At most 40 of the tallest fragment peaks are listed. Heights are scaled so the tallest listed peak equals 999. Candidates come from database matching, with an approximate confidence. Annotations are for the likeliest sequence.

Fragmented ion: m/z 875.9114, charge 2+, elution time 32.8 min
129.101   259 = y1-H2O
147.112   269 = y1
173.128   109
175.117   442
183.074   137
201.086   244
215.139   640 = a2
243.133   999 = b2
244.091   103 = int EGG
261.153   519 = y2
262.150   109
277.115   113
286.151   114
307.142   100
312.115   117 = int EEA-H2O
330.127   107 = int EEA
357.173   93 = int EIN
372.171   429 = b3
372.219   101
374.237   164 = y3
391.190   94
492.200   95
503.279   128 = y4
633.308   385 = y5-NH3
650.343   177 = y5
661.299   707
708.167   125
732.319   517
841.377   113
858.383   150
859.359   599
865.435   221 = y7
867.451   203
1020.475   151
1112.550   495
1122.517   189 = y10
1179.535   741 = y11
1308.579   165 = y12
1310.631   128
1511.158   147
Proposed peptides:
1) LEEAEGGAESQFEINK	99%
Calculated mass: 1749.8057 Da
Bonds covered: 11 of 15
Order taken from the database: L1-E2, G7-E9, S10-Q11

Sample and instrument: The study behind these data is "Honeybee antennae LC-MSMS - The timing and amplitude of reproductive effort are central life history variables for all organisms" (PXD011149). The sample material stems from Apis mellifera. The proteins were cleaved with trypsin. The measurements were made on Q Exactive.